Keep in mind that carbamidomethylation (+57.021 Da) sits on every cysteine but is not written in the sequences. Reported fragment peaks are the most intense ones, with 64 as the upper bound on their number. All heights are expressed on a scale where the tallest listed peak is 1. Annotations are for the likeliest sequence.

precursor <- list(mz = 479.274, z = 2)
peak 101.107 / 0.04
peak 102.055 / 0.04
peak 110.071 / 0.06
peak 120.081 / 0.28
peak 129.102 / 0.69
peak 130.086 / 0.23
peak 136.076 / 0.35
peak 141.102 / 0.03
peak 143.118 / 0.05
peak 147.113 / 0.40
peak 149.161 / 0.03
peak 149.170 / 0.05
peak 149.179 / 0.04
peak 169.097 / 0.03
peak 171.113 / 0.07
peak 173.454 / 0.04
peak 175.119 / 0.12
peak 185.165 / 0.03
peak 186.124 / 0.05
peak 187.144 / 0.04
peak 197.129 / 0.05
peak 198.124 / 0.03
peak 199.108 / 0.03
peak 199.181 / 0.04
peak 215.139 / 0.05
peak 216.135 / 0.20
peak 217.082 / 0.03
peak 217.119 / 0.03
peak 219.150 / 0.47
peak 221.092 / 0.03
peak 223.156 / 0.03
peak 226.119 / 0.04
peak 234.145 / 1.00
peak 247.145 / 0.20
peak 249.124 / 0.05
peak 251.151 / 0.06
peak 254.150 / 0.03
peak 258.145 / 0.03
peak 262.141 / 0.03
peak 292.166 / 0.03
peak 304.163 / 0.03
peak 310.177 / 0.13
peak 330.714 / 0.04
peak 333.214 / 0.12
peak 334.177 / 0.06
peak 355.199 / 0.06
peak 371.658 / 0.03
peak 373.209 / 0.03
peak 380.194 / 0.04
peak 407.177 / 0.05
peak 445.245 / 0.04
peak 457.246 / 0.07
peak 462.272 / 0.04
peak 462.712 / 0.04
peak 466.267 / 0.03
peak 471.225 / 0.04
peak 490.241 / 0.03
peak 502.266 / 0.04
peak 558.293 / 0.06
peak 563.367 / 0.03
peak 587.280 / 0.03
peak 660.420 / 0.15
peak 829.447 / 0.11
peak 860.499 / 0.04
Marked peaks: [(147.113, "y1"), (310.177, "y2"), (457.246, "y3"), (558.293, "y4"), (829.447, "y7"), (186.124, "b2"), (129.102, "y1-18"), (130.086, "y1-17"), (292.166, "y2-18"), (169.097, "b2-17"), (101.107, "a1"), (373.209, "int GTIT"), (120.081, "imm(F)"), (136.076, "imm(Y)")]
Proposed sequence: KGTITFYK (confidence 99%)
From protein: DUF4304 domain-containing protein (HMPREF0397_1691, D5REQ6)
Species: Fusobacterium nucleatum

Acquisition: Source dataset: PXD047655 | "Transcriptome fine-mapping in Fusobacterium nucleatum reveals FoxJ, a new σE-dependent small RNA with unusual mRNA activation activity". Taxon: Fusobacterium nucleatum subsp. nucleatum ATCC 23726. Sample conditions: strain: ATCC 23726; material: cells; genome: NZ_CP028109.1. The protease here was trypsin. Spectra were recorded on Orbitrap Fusion using HCD fragmentation.